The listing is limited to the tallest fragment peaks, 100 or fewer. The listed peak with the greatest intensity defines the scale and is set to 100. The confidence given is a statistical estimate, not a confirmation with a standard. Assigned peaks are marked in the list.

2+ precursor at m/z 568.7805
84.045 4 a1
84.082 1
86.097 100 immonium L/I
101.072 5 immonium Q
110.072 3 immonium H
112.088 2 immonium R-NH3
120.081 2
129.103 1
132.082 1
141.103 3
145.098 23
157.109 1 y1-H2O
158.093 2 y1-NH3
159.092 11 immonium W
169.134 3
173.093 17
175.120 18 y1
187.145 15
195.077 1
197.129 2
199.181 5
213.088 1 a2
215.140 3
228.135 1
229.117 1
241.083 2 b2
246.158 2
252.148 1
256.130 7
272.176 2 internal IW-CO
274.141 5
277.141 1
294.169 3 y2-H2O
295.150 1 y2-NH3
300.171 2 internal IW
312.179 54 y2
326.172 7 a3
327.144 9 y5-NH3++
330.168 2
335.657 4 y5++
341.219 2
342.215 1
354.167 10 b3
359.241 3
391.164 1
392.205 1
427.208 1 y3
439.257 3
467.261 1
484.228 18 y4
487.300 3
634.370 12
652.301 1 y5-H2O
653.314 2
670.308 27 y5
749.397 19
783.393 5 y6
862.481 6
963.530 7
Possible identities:
1. (-17.03)-QEIIWGDHR (0.99)
Modifications: cyclisation to pyroglutamate on the N-terminus | Chemical formula: C51H73N15O15 | Theoretical neutral mass: 1135.5411 Da | Share of listed intensity explained: 65% | Cleavages seen: 7 of 8
Further peaks fit a co-eluting peptide: TATIDFQLAR/2 at m/z 568.31, with b2 at 173.09, y2 at 246.16, b3 at 274.14, y3 at 359.24, y4 at 487.30, y5 at 634.37, y6 at 749.40, y7 at 862.48, y8 at 963.53

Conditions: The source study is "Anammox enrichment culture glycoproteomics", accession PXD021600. The study's record names Candidatus Kuenenia stuttgartensis and Candidatus Brocadia sapporoensis. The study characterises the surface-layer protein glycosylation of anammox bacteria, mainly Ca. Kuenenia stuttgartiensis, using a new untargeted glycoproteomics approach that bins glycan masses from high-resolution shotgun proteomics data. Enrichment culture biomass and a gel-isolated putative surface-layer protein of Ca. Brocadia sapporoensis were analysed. Sample conditions: material: enrichment culture biomass. Proteolytic enzyme: trypsin. Which instrument and fragmentation? Q Exactive and HCD.